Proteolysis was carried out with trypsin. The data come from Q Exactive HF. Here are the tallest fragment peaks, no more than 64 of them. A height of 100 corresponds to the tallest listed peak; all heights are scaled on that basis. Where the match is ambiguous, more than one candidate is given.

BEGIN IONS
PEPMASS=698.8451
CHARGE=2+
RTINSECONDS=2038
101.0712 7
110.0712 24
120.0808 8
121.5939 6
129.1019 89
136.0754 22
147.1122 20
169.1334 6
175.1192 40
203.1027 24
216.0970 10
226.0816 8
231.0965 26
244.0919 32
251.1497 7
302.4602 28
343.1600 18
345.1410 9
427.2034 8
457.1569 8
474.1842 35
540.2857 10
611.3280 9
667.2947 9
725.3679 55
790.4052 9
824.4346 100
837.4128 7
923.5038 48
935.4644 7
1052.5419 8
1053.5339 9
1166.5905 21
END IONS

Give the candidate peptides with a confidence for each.
TENEVVNALHDR (confident)

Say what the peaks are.
ion	m/z
immonium H	110.0712
y1	175.1192
a2	203.1027
int EN-28	216.0970
int EN-18	226.0816
b2	231.0965
int EN	244.0919
int LH	251.1497
int NEV	343.1600
b3	345.1410
y3	427.2034
b4-17	457.1569
b4	474.1842
y4	540.2857
y5	611.3280
y6	725.3679
y7	824.4346
y8	923.5038
y9	1052.5419
y10	1166.5905

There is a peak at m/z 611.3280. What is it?
The signal at m/z 611.3280 is annotated y5: the last 5 residues (ALHDR), charge 1+.

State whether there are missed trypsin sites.
None were missed.

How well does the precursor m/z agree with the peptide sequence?
The deviation from the calculated m/z of 698.8444 is +1.0 ppm.

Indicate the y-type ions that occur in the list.
y1, y3, y4, y5, y6, y7, y8, y9 and y10.